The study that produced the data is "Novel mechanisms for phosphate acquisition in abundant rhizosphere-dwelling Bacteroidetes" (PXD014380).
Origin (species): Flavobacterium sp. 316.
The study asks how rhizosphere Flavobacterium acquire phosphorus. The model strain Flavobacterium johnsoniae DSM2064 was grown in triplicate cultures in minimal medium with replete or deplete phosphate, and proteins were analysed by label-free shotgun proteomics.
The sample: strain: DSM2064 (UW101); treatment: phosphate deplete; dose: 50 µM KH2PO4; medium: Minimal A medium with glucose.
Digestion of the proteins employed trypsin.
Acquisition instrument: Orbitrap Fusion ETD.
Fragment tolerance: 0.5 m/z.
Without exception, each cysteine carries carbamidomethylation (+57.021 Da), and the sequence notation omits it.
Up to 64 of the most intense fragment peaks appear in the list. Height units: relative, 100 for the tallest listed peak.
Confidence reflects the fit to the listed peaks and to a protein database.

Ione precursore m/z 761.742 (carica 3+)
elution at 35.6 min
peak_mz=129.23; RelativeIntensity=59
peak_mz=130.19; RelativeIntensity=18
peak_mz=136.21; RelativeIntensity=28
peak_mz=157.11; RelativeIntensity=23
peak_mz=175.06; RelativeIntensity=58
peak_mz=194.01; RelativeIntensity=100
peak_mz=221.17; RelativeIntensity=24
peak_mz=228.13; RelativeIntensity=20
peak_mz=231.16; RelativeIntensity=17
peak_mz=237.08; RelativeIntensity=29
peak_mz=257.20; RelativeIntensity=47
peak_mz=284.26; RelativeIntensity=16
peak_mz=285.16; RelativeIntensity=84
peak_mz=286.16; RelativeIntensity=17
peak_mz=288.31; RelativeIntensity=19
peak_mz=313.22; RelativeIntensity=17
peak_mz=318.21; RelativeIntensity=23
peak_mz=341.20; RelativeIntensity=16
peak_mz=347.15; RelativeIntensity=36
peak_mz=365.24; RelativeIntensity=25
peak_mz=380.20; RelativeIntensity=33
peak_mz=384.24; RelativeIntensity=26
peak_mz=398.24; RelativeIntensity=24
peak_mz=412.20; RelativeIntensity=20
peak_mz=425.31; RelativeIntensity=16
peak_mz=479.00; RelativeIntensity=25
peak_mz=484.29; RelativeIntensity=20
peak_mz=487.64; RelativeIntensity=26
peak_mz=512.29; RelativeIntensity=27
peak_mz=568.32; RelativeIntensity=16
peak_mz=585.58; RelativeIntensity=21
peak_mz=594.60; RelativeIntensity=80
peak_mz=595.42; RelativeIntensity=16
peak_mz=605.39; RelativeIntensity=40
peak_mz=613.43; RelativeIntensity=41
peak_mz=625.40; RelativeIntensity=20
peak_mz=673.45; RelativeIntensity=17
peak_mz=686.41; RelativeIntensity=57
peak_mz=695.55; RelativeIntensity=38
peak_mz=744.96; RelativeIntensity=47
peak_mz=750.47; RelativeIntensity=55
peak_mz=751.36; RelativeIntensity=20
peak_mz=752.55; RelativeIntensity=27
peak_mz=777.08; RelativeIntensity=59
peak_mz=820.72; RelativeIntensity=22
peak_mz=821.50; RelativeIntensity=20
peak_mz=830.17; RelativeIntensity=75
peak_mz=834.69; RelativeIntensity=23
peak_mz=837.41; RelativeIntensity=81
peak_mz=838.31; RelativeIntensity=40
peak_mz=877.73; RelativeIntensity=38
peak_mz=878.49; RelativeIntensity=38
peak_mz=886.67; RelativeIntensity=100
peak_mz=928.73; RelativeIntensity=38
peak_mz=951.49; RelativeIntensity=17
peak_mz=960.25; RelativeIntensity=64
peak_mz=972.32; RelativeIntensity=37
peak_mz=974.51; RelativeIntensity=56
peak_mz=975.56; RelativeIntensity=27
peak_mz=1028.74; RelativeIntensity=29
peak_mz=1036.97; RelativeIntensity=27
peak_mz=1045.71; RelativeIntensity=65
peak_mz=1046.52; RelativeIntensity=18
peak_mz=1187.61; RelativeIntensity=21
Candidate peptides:
* KVHFLGLVSDGGVHSHTSHLR 0.99
PTMs: none
Molecular formula: C101H159N33O28
Calculated mass: 2282.2032 Da
Intensity explained: 49%
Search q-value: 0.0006
Order taken from the database: K1-V2, F4-L5, G6-L7, S9-D10, G11-V13, T17-S18
Peaks accounted for:
* 157.11 = y1-H2O
* 175.06 = y1
* 228.13 = b2
* 288.31 = y2
* 313.22 = b5++
* 365.24 = b3
* 398.24 = b7++
* 425.31 = y3
* 484.29 = a4
* 512.29 = y4 or b4
* 568.32 = b11-H2O++
* 594.60 = y11++
* 613.43 = y5
* 625.40 = b5
* 686.41 = y19+++ or y13-H2O++
* 695.55 = y13++
* 744.96 = y14++
* 750.47 = y6
* 751.36 = y6 isotope
* 830.17 = y16++
* 837.41 = y7
* 838.31 = y7 isotope
* 886.67 = y17++ or b17++
* 960.25 = y18++
* 974.51 = y8
* 975.56 = y8 isotope
* 1028.74 = y19++
* 1187.61 = y11